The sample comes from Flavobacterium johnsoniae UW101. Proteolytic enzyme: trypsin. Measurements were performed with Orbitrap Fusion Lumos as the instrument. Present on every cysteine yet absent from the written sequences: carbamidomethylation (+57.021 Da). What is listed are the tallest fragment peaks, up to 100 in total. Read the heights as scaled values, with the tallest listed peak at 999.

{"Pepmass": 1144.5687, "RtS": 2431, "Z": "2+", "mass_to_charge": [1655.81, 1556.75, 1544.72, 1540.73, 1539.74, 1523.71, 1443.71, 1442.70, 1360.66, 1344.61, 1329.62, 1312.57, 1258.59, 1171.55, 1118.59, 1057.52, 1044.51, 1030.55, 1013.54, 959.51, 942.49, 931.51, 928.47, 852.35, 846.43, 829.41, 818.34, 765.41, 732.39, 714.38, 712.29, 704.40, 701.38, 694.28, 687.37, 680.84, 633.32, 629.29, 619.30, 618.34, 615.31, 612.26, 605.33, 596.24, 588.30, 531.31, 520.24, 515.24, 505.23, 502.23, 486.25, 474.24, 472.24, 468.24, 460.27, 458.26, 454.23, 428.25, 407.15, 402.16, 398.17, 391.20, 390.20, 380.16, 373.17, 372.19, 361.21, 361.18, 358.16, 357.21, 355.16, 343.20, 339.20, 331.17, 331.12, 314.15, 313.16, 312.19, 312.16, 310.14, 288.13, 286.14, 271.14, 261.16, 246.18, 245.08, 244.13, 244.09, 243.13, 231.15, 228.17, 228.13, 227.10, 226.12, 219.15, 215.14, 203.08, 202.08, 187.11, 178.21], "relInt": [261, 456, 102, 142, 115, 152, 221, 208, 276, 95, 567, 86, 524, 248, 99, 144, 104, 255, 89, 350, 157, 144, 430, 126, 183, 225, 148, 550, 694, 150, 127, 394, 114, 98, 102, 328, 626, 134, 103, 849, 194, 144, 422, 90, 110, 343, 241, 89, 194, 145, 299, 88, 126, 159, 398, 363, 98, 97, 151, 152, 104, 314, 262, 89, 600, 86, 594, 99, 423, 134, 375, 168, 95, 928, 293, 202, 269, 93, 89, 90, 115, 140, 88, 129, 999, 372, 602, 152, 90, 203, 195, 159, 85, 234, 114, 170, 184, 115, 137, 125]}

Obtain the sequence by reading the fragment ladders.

The precursor, m/z 1144.5687 with charge state 2+, has neutral mass 2287.123 Da.

In the y series, reading runs from the C-terminus and begins at water plus a proton (19.018):
y2 246.18: +227.16 = a mass that would fit K + V
y3 361.21: +115.03 = D
y4 460.27: +99.06 = V
y5 531.31: +71.04 = A
y6 618.34: +87.03 = S
y7 765.41: +147.07 = F
y8 928.47: +163.06 = Y
y9 1057.52: +129.05 = E
y10 1171.55: +114.03 = N
y11 1258.59: +87.04 = S
y12 1329.62: +71.03 = A
y13 1442.70: +113.08 = L/I
y14 1556.75: +114.05 = N
y15 1655.81: +99.06 = V
Mass difference, last y ion to MH+: 632.32 = a gap, not read here

b series read N-terminus first; origin at a proton (1.007):
b2 244.13: +243.12 = a mass that would fit D + K, or R + S
b3 373.17: +129.04 = E
b4 486.25: +113.08 = L/I
b5 633.32: +147.07 = F
b6 732.39: +99.07 = V
b7 846.43: +114.04 = N
b8 959.51: +113.08 = L/I
b9 1030.55: +71.04 = A
b? 1360.66: +330.11 = a gap, not read here

What the steps support is {243.12}ELFVNLASNEYFSAVD{227.16}; they leave the rest open. Leu and Ile weigh the same, so both are written L.

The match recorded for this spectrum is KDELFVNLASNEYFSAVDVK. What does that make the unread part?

243.12: KD, 243.122 by calculation
227.16: VK, 227.163 by calculation
Calculated mass 2287.137 Da; observed 2287.123 Da.

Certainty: 99%
Annotated peaks: 202.08 int SN | 215.14 int EL-CO | 226.12 b2-H2O | 227.10 b2-NH3 | 228.13 int NL | 228.17 y2-H2O | 243.13 int EL | 244.09 int NE | 244.13 b2 | 245.08 int DE | 246.18 y2 | 261.16 int LF | 286.14 int AVD | 331.12 int SNE | 343.20 y3-H2O | 355.16 b3-H2O | 358.16 int DEL | 361.18 int FVN | 361.21 y3 | 372.19 int ELF-H2O | 373.17 b3 | 380.16 int YFS-H2O | 390.20 int ELF | 398.17 int YFS | 402.16 int ASNE | 407.15 int NEY | 458.26 a4 | 460.27 y4 | 468.24 b4-H2O | 486.25 b4 | 505.23 int DELF | 531.31 y5 | 605.33 a5 | 615.31 b5-H2O | 618.34 y6 | 633.32 b5 | 680.84 b12(2+) | 704.40 a6 | 714.38 b6-H2O | 732.39 b6 | 765.41 y7 | 829.41 b7-NH3 | 846.43 b7 | 928.47 y8 | 931.51 a8 | 942.49 b8-NH3 | 959.51 b8 | 1030.55 b9 | 1057.52 y9 | 1171.55 y10 | 1258.59 y11 | 1329.62 y12 | 1360.66 b12 | 1442.70 y13 | 1443.71 y13 13C | 1556.75 y14 | 1655.81 y15